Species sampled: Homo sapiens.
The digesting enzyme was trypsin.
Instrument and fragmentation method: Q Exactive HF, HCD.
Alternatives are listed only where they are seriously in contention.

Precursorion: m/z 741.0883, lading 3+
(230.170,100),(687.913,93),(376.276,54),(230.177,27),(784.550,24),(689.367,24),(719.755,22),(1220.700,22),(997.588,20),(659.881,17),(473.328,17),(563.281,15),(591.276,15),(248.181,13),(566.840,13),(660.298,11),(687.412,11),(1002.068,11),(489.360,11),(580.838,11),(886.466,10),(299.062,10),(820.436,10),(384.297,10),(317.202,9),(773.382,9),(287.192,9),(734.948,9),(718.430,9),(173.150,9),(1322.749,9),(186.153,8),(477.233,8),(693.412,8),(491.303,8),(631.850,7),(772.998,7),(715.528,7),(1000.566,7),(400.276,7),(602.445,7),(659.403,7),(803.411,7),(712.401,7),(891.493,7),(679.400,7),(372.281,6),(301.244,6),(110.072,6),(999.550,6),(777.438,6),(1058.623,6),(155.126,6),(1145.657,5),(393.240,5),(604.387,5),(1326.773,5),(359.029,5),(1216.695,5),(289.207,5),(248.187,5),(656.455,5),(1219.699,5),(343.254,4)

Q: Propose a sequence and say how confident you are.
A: (+229.16)-GLSSDNK(+229.16)PM(+15.99)VNLDK(+229.16) - high, 99%

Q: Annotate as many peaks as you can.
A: 230.170 -> cleaved tag; 287.192 -> b1; 372.281 -> a2; 376.276 -> y1; 400.276 -> b2; 491.303 -> y2; 580.838 -> b7++; 604.387 -> y3; 689.367 -> b5; 718.430 -> y4; 719.755 -> p-CH4SO+++; 803.411 -> b6; 997.588 -> y7-CH4SO

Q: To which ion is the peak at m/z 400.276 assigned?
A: It is b2 at m/z 400.276: the first 2 residues (GL), charge 1+.

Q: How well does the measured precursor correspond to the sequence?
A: The calculated m/z equals 741.0870; accordingly, the error equals +1.7 ppm.